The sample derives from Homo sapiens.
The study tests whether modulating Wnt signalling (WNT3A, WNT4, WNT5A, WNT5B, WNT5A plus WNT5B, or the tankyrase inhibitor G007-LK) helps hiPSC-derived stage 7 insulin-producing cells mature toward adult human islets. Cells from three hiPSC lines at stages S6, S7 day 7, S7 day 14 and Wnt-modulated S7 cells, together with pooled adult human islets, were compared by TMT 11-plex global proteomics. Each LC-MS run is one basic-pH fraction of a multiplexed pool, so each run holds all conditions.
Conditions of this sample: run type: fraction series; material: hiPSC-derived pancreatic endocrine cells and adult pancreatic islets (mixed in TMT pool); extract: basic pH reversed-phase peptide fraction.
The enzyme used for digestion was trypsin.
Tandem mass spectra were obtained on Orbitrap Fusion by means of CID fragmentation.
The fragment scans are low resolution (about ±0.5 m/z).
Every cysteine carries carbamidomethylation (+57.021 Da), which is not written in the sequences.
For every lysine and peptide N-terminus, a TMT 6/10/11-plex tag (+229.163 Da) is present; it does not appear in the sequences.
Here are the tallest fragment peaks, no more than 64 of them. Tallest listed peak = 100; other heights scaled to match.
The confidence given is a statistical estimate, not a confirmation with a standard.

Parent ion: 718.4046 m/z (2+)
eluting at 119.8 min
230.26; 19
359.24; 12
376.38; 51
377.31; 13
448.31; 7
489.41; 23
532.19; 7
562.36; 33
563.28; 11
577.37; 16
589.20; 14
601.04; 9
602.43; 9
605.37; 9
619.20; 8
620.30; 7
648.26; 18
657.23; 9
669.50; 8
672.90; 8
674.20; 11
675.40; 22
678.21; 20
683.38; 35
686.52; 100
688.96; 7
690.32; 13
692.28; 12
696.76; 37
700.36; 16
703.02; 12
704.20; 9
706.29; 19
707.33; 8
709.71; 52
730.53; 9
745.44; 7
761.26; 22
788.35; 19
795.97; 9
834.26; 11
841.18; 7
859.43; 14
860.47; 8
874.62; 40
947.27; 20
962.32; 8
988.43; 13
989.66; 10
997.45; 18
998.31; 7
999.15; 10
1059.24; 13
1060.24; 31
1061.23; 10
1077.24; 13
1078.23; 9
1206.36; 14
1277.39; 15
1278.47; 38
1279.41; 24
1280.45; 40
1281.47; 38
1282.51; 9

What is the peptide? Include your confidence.
ECELLWK
Estimated confidence: strong, 95%

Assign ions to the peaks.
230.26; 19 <unknown>
359.24; 12 <b1>
376.38; 51 <y1>
377.31; 13 <y1 isotope>
448.31; 7 <unknown>
489.41; 23 <unknown>
532.19; 7 <unknown>
562.36; 33 <y2>
563.28; 11 <y2 isotope>
577.37; 16 <unknown>
589.20; 14 <unknown>
601.04; 9 <unknown>
602.43; 9 <unknown>
605.37; 9 <unknown>
619.20; 8 <unknown>
620.30; 7 <unknown>
648.26; 18 <b3>
657.23; 9 <unknown>
669.50; 8 <unknown>
672.90; 8 <unknown>
674.20; 11 <unknown>
675.40; 22 <y3>
678.21; 20 <unknown>
683.38; 35 <unknown>
686.52; 100 <unknown>
688.96; 7 <unknown>
690.32; 13 <unknown>
692.28; 12 <unknown>
696.76; 37 <unknown>
700.36; 16 <unknown>
703.02; 12 <unknown>
704.20; 9 <unknown>
706.29; 19 <unknown>
707.33; 8 <unknown>
709.71; 52 <p-H2O 2+>
730.53; 9 <unknown>
745.44; 7 <unknown>
761.26; 22 <b4>
788.35; 19 <y4>
795.97; 9 <unknown>
834.26; 11 <unknown>
841.18; 7 <unknown>
859.43; 14 <unknown>
860.47; 8 <unknown>
874.62; 40 <b5>
947.27; 20 <unknown>
962.32; 8 <unknown>
988.43; 13 <unknown>
989.66; 10 <unknown>
997.45; 18 <unknown>
998.31; 7 <unknown>
999.15; 10 <unknown>
1059.24; 13 <unknown>
1060.24; 31 <unknown>
1061.23; 10 <unknown>
1077.24; 13 <unknown>
1078.23; 9 <unknown>
1206.36; 14 <unknown>
1277.39; 15 <unknown>
1278.47; 38 <unknown>
1279.41; 24 <unknown>
1280.45; 40 <unknown>
1281.47; 38 <unknown>
1282.51; 9 <unknown>

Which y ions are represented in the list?
y1, y2, y3 and y4.

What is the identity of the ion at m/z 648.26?
The ion at m/z 648.26 is b3, corresponding to the first 3 residues (ECE), charge 1+.

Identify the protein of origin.
E3 ubiquitin-protein ligase TRIM71 (TRIM71, Q2Q1W2), residues 379 to 385.

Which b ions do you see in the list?
b1, b3, b4 and b5.